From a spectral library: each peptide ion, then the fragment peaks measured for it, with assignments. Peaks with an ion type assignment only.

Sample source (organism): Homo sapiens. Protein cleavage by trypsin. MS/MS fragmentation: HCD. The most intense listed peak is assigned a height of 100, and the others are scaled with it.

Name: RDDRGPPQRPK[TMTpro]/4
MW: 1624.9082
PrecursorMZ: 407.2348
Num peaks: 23
255.108 18 b2-NH3+
272.135 100 b2+
274.689 10 y2++
292.132 9 b5-NH3++
300.646 29 b5++
305.214 23 cleaved tag
340.658 9 b6-NH3++
349.172 11 b6++
360.188 10 b9+++
387.162 41 b3+
402.977 7 precursor-NH3++++
403.229 10 precursor-NH3++++ 13C
413.924 15 y8+++
451.319 16 y1+
452.267 42 y9+++
461.727 14 b8++
465.295 34 y5++
513.822 12 y6++
526.235 12 b4-NH3+
531.265 12 b9-NH3++
542.333 12 y7++
548.372 33 y2+
583.257 52 b5-NH3+
Assignment confidence: very high